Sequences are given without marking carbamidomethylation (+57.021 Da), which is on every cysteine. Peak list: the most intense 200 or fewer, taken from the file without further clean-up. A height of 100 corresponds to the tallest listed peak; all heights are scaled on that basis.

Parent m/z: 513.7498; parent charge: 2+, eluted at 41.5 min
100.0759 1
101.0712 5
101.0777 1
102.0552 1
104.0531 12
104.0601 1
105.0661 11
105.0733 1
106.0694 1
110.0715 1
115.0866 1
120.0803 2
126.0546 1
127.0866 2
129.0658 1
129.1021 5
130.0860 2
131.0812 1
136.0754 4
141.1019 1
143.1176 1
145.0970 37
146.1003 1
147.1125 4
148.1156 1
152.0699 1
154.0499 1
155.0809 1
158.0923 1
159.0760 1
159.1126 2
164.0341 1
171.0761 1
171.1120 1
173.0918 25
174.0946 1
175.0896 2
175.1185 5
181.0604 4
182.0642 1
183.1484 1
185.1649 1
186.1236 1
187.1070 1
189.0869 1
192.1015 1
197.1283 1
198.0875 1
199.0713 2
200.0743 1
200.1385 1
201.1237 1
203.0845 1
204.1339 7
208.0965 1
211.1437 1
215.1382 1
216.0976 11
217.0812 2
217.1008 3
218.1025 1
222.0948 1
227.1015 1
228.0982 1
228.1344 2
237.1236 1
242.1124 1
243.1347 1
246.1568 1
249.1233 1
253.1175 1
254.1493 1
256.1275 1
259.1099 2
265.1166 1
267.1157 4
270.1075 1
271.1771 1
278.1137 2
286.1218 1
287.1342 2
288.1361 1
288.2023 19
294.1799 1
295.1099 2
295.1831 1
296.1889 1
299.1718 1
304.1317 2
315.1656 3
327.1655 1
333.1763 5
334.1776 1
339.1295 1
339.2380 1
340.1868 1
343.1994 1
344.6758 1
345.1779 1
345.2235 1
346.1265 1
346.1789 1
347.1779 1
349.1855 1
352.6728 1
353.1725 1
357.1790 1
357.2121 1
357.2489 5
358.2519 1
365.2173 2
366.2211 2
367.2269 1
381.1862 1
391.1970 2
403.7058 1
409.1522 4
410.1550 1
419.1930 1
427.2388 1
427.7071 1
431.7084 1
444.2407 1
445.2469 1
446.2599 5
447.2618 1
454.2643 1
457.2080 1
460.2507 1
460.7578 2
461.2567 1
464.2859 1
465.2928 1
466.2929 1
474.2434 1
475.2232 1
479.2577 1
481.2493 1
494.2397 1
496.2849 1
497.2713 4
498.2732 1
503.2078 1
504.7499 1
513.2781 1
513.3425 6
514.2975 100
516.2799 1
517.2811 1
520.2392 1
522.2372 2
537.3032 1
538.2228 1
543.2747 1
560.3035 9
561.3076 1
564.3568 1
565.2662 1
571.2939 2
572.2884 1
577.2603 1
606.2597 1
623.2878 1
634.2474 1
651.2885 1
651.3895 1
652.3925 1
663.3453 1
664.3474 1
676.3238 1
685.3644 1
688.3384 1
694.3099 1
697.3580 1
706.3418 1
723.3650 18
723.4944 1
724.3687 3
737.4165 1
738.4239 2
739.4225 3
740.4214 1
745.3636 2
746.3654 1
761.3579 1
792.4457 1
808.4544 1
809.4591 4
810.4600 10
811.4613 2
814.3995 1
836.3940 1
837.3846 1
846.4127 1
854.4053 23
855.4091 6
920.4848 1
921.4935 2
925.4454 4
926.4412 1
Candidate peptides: {"TAMYNLEGK": "99%"}
Modified residues: none
Elemental formula: C44H71N11O15S
Theoretical neutral mass: 1025.4852 Da
Backbone bonds with an ion: 8 of 8
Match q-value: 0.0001
Observed mass: 1025.485 Da
Order not shown by the fragments: none
Labelled peaks: 145.0970 = a2, 173.0918 = b2, 854.4053 = y7, 723.3650 = y6, 104.0531 = M immonium, 560.3035 = y5, 204.1339 = y2, 855.4091 = y7 iso1, 446.2599 = y4, 333.1763 = y3, 129.1021 = y1-H2O, 409.1522 = internal MYN, 136.0754 = Y immonium, 267.1157 = internal MY-CO, 147.1125 = y1, 925.4454 = y8, 315.1656 = y3-H2O, 724.3687 = y6 iso1, 278.1137 = internal YN, 175.0896 = internal AM-CO, 130.0860 = y1-NH3, 304.1317 = b3, 228.1344 = internal NL, 522.2372 = internal MYNL, 391.1970 = internal YNL, 295.1099 = internal MY, 427.7071 = y7++, 155.0809 = b2-H2O, 357.1790 = internal NLE, 520.2392 = internal YNLE, 561.3076 = y5 iso1, 543.2747 = y5-NH3, 102.0552 = E immonium, 186.1236 = y2-H2O, 146.1003 = a2 iso1, 187.1070 = y2-NH3, 926.4412 = y8 iso1, 200.1385 = internal NL-CO, 286.1218 = b3-H2O, 203.0845 = internal AM, 174.0946 = b2 iso1, 447.2618 = y4 iso1, 410.1550 = internal MYN iso1, 215.1382 = internal LE-CO, 419.1930 = y7-NH3++, 836.3940 = y7-H2O, 706.3418 = y6-NH3, 148.1156 = y1 iso1, 243.1347 = internal LE, 837.3846 = y7-NH3, 334.1776 = y3 iso1
Probably mixed in: SQASSVVAFK (2+), giving 216.0976 = b2, 287.1342 = b3, 294.1799 = y2, 365.2173 = y3, 464.2859 = y4, 737.4165 = y7, 808.4544 = y8

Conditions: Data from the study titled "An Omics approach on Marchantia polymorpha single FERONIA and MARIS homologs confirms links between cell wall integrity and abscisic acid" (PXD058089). The sample originates from Marchantia polymorpha. The digest was prepared with trypsin. The measurements used Q Exactive Plus as the mass spectrometer and HCD for fragmentation.